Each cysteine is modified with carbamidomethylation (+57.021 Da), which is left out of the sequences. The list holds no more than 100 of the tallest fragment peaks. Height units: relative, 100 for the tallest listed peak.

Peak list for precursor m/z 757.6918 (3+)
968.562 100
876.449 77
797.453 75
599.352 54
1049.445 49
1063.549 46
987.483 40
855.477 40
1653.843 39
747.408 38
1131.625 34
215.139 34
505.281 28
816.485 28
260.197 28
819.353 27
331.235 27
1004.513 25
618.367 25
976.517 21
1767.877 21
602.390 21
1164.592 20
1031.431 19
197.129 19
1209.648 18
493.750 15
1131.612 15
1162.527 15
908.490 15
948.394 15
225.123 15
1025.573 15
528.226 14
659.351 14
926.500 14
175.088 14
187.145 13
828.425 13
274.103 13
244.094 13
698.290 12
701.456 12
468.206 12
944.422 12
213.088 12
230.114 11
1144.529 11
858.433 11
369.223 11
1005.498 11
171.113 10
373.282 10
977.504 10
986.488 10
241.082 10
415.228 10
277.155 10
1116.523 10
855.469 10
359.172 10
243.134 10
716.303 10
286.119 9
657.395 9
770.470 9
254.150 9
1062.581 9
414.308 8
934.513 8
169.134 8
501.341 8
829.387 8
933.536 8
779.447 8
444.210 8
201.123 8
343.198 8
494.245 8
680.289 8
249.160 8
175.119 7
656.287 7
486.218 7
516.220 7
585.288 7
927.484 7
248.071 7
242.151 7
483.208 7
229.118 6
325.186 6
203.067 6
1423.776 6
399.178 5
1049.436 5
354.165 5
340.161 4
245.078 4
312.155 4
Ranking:
  ELGADETIDYTSCDVTQILK (99%)
Modifications: only the fixed ones
Elemental formula: C96H155N23O38S
Calculated monoisotopic mass: 2270.0624 Da
Precursor mass error: -3.9 ppm
Explained intensity: 22%
Protein match: Enoyl reductase (ER) domain-containing protein (BJF96_g7692, A0A2J8BW76)
Residues: 195-214
Protein's organism: Verticillium dahliae
Measured neutral mass: 2270.054 Da
Fragment matches:
  187.145 y3 2+
  215.139 a2
  225.123 b2-H2O
  242.151 LGA internal
  243.134 b2
  244.094 GAD internal
  260.197 y2
  325.186 TQI-H2O internal
  343.198 TQI internal
  373.282 y3
  444.210 DVTQ internal
  468.206 b5-H2O
  486.218 b5
  501.341 y4
  602.390 y5
  698.290 b7-H2O
  701.456 y6
  716.303 b7
  816.485 y7
  829.387 b8
  944.422 b9
  976.517 y8
  1063.549 y9
  1164.592 y10

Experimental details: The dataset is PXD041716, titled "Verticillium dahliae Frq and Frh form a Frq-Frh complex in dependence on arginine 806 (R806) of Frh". The sample was prepared from Verticillium dahliae JR2. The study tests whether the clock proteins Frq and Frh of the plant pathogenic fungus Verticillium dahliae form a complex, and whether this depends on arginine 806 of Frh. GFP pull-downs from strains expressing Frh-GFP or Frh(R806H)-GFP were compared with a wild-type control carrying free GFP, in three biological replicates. Recorded for this sample: strain: JR2; material: mycelium; medium: simulated xylem medium; time: 2 days; extract: GFP pull-down eluate. The proteins had been digested by trypsin. These spectra were measured on Q Exactive HF. Where isotope peaks gave a fragment's charge, it was converted to its singly charged m/z.